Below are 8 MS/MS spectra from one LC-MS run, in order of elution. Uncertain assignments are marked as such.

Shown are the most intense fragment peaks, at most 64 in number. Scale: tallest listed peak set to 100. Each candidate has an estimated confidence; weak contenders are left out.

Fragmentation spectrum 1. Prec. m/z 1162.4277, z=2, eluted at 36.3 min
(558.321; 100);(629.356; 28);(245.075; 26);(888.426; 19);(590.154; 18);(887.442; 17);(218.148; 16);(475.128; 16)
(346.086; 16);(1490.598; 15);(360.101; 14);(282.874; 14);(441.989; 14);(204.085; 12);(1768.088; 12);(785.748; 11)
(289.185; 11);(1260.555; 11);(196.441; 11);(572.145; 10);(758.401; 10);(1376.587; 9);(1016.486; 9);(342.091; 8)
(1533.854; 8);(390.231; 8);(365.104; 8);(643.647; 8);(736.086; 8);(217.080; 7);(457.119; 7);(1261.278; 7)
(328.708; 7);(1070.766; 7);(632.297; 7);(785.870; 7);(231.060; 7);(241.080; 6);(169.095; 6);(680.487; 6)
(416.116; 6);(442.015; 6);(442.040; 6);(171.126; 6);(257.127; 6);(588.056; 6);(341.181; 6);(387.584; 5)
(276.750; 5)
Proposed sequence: DDDEDDEDDDEEEEAPATAAK
Certainty: high, 99%
Chemical formula: C89H130N22O51
Calculated mass: 2322.8255 Da
From protein: Nucleolin (ncl, A0A671Z3U5)
Protein positions: 226-246
Neutral mass: 2322.841 Da
Peptide ends: one end was not made by the enzyme
Residues whose order the peaks leave open: D6-E7, D10-E11, P16-A17, A20-K21
Assigned peaks: 169.095 -> internal AP, 217.080 -> internal DE-CO, 218.148 -> y2, 231.060 -> b2, 245.075 -> internal DE, 289.185 -> y3, 341.181 -> internal APAT, 342.091 -> internal DDE-H2O, 346.086 -> b3, 360.101 -> internal DDE, 390.231 -> y4, 457.119 -> b4-H2O, 475.128 -> b4, 558.321 -> y6, 572.145 -> b5-H2O, 590.154 -> b5, 629.356 -> y7, 758.401 -> y8, 887.442 -> y9, 1016.486 -> y10, 1260.555 -> y12, 1490.598 -> y14

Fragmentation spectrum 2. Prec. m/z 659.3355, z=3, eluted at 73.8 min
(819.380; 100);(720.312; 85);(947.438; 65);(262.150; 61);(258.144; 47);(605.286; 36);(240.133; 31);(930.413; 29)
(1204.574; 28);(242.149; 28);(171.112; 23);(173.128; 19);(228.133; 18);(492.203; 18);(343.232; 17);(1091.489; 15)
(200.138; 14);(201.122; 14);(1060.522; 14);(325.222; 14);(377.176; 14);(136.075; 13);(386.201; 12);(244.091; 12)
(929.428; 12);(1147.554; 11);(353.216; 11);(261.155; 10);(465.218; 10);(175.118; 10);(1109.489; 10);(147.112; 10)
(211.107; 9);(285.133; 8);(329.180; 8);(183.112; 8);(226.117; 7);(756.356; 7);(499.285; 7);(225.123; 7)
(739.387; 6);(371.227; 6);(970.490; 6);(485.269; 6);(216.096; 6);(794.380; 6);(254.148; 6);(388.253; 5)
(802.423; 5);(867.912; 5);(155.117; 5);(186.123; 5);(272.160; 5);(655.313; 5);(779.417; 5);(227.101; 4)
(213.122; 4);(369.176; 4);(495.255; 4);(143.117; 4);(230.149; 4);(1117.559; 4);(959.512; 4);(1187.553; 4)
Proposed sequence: IQFHNVKPEC[Carbamidomethyl]LDAYNK
Certainty: medium, 75%
Neutral mass: 1974.985 Da
Assigned peaks: 136.075 -> Y immonium, 147.112 -> y1, 225.123 -> b2-NH3, 242.149 -> b2, 261.155 -> y2, 495.255 -> y4, 739.387 -> b6, 794.380 -> y13²⁺, 867.912 -> y14²⁺, 1109.489 -> y9

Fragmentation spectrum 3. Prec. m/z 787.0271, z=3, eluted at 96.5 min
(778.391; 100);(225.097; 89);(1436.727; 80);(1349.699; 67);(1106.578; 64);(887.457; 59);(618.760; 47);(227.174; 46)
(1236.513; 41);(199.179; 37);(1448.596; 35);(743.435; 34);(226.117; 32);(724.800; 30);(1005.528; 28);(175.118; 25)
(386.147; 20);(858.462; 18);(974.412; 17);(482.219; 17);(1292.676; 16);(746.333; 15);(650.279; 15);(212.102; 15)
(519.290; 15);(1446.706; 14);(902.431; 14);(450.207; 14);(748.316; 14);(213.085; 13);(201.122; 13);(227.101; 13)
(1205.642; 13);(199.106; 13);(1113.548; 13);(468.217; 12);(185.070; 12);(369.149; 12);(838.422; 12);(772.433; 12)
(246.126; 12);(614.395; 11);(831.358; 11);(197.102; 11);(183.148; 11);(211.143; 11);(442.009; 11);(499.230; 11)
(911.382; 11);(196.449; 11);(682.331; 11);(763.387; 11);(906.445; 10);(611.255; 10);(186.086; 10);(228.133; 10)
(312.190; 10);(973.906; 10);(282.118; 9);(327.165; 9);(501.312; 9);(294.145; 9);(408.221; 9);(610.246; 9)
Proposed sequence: ILAN[Deamidated]PQC[Carbamidomethyl]LPDPNNYHEFC[Carbamidomethyl]R
Certainty: low, 45%
Not ruled out: ILANPQC[Carbamidomethyl]LPDPNNYHEFC[Carbamidomethyl]R via the M+1 peak (very low, 30%); ILANPQ[Deamidated]C[Carbamidomethyl]LPDPNNYHEFC[Carbamidomethyl]R (very low, 15%)
Deamidation and a 13C precursor both add about 1 Da.
From protein: Exportin 7 (XPO7, A0A671X173)
Protein positions: 340-358
Neutral mass: 2358.059 Da
Assigned peaks for the first candidate: 175.118 -> y1, 199.179 -> a2, 227.174 -> b2, 386.147 -> internal PQC[Carbamidomethyl], 482.219 -> y3, 499.230 -> internal PQC[Carbamidomethyl]L, 610.246 -> y9-NH3²⁺, 611.255 -> y4, 618.760 -> y9²⁺, 724.800 -> y11²⁺, 748.316 -> y5, 911.382 -> y6, 973.906 -> y15²⁺, 974.412 -> y15²⁺ M+1, 1236.513 -> y9, 1448.596 -> y11

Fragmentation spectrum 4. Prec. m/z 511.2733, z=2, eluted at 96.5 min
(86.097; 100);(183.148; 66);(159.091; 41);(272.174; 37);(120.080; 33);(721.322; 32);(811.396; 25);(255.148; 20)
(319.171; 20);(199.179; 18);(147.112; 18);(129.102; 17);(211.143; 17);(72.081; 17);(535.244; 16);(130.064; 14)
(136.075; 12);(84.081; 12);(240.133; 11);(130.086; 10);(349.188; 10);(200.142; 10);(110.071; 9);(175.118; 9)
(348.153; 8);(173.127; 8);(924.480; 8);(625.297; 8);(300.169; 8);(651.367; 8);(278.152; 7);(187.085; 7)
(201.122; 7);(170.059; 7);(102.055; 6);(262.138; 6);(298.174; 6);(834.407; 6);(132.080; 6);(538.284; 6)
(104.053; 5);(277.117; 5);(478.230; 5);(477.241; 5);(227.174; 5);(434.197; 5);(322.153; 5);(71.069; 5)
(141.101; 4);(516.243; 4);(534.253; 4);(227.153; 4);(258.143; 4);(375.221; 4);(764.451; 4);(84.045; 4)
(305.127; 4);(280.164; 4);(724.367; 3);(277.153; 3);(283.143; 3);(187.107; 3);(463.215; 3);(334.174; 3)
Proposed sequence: PLSVFEAMK
Certainty: high, 99%
Chemical formula: C47H76N10O13S
Calculated mass: 1020.5314 Da
From protein: Desmoplakin b (LOC115591463, A0A671W225)
Neutral mass: 1020.532 Da
Residues whose order the peaks leave open: none
Assigned peaks: 72.081 -> V immonium, 84.045 -> E-H2O immonium, 84.081 -> K-NH3 immonium, 86.097 -> L/I immonium, 102.055 -> E immonium, 104.053 -> M immonium, 120.080 -> F immonium, 129.102 -> y1-H2O, 130.086 -> y1-NH3, 147.112 -> y1, 173.127 -> internal LS-CO, 183.148 -> a2, 187.107 -> internal SV, 201.122 -> internal LS, 211.143 -> b2, 277.117 -> internal FE, 278.152 -> y2, 280.164 -> b3-H2O, 298.174 -> b3, 334.174 -> internal SVF, 348.153 -> internal FEA, 349.188 -> y3, 463.215 -> internal SVFE, 478.230 -> y4, 625.297 -> y5, 724.367 -> y6, 811.396 -> y7, 924.480 -> y8

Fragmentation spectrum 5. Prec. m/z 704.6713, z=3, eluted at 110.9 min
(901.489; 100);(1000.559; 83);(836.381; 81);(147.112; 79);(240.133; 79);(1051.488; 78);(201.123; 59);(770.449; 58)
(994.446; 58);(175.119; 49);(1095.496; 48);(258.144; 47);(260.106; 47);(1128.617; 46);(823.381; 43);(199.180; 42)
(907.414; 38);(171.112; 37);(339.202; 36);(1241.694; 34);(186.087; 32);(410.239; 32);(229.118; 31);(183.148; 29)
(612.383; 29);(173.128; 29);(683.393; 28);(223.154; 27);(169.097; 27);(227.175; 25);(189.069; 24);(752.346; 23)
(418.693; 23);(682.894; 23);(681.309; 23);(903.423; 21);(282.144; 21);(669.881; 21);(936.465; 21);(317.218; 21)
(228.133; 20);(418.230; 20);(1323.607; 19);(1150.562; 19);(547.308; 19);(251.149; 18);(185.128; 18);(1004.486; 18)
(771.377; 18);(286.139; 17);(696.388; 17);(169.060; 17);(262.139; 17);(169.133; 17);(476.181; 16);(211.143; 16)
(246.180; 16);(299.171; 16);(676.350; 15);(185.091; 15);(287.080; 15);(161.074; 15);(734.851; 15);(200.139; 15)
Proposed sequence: GSLLGC[Carbamidomethyl]SIDITSAC[Carbamidomethyl]ETEAVK via the M+1 peak
Certainty: high, 99%
Chemical formula: C86H147N23O34S2
Calculated mass: 2109.9922 Da
From protein: calpain-2 (LOC115597148, A0A671YQ70)
Protein positions: 235-254
Neutral mass: 2110.992 Da (M+1 peak)
Residues whose order the peaks leave open: G1-L3, L4-I8, T16-E17
Assigned peaks: 147.112 -> y1, 240.133 -> b3-H2O, 246.180 -> y2, 258.144 -> b3, 317.218 -> y3, 410.239 -> b5-H2O, 418.693 -> y7²⁺, 476.181 -> internal C[Carbamidomethyl]SID, 547.308 -> y5, 676.350 -> y6, 836.381 -> y7, 903.423 -> b9, 907.414 -> y8, 994.446 -> y9, 1095.496 -> y10, 1323.607 -> y12

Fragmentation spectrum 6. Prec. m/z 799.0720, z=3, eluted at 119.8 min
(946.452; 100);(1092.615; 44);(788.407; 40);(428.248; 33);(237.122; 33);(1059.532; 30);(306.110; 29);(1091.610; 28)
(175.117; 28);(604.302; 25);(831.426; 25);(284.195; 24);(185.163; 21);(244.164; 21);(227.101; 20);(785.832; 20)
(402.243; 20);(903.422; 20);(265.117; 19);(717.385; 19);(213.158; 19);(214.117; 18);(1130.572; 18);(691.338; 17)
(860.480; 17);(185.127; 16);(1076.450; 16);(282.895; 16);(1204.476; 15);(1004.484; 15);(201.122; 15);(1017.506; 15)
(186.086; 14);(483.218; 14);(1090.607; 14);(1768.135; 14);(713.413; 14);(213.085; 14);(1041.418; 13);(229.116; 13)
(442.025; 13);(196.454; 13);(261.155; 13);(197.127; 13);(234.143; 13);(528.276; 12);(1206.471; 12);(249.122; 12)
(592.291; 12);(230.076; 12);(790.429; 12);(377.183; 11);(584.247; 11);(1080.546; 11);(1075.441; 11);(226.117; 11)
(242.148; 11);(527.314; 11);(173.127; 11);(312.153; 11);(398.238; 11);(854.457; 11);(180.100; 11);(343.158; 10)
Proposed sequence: VIAINVEDPEANALN[Deamidated]NISDVQR
Certainty: fairly high, 95%
Chemical formula: C101H167N29O38
Calculated mass: 2394.2027 Da
From protein: inorganic diphosphatase (PPA1, A0A671XX14)
Protein positions: 157-178
Neutral mass: 2394.194 Da
Residues whose order the peaks leave open: V1-I2, I4-D8, P9-E10, A11-N12, S18-D19, V20-Q21
Assigned peaks: 175.117 -> y1, 185.163 -> a2, 213.158 -> b2, 284.195 -> b3, 343.158 -> internal NVE, 398.238 -> internal AINV, 402.243 -> y3, 483.218 -> internal PEANA, 604.302 -> y5, 717.385 -> y6, 831.426 -> y7, 854.457 -> b8, 946.452 -> y8, 1059.532 -> y9, 1080.546 -> b10, 1130.572 -> y10

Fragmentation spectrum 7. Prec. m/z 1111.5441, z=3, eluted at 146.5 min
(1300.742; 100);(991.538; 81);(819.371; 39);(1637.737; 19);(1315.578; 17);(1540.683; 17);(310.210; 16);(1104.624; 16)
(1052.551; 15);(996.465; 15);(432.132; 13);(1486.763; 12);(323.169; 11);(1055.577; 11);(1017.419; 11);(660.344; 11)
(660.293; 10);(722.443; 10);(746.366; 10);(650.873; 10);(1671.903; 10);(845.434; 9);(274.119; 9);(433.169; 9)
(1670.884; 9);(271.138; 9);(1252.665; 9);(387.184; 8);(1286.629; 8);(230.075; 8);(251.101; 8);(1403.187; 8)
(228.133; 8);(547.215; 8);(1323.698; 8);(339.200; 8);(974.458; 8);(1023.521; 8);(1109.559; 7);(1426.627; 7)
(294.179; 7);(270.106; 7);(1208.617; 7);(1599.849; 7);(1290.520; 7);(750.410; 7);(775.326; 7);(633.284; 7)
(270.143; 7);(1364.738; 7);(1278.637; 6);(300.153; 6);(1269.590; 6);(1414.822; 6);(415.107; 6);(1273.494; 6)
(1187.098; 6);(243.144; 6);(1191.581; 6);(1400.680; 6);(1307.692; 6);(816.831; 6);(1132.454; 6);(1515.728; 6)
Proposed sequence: DNSDVDIEADETGLWALYATVGNHGNLVVSR via the M+2 peak
Certainty: fairly high, 90%
Chemical formula: C143H220N40O52
Calculated mass: 3329.5800 Da
Neutral mass: 3331.610 Da (M+2 peak)
Residues whose order the peaks leave open: D1-N2, S3-D4, D6-I7, E8-W15, T20-V21, G22-R31
Assigned peaks: 230.075 -> b2, 415.107 -> b4-NH3, 432.132 -> b4, 1052.551 -> y10, 1252.665 -> y12, 1286.629 -> y24²⁺, 1323.698 -> y13, 1400.680 -> y26²⁺, 1486.763 -> y14, 1599.849 -> y15, 1670.884 -> y16

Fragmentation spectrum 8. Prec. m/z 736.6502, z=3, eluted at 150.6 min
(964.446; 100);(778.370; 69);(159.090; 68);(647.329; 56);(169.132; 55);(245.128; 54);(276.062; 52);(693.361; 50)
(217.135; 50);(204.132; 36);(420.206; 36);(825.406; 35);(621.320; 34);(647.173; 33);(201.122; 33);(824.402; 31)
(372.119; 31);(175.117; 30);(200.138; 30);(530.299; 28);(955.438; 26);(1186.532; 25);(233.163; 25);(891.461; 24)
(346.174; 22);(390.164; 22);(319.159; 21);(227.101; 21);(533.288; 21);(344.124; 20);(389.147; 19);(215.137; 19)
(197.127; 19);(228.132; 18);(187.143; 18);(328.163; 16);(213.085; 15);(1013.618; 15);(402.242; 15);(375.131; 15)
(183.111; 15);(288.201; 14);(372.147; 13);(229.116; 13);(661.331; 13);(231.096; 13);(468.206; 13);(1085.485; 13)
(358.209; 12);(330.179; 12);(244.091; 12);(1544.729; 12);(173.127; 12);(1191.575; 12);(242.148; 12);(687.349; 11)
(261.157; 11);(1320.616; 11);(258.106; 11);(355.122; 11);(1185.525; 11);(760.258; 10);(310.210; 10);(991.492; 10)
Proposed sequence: C[Pyro-carbamidomethyl]EVC[Carbamidomethyl]DLQENIWMNLTDGK
Certainty: medium, 70%
Neutral mass: 2206.929 Da
Assigned peaks: 159.090 -> W immonium, 204.132 -> y2, 319.159 -> y3, 344.124 -> a3, 372.119 -> b3, 372.147 -> internal QEN, 375.131 -> internal VC[Carbamidomethyl]D, 389.147 -> internal EVC[Carbamidomethyl], 420.206 -> y4, 533.288 -> y5, 647.173 -> b5, 647.329 -> y6, 760.258 -> b6, 778.370 -> y7, 964.446 -> y8, 1191.575 -> y10, 1320.616 -> y11, 1544.729 -> y13-NH3

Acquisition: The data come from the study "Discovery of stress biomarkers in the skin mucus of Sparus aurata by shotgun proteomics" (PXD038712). Species sampled: Sparus aurata. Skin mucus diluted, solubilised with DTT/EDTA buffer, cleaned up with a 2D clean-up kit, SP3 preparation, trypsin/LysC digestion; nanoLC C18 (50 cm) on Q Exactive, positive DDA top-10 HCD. The sample: material: skin mucus; treatment: repeated net-handling. The digestion used trypsin. Acquired on Q Exactive.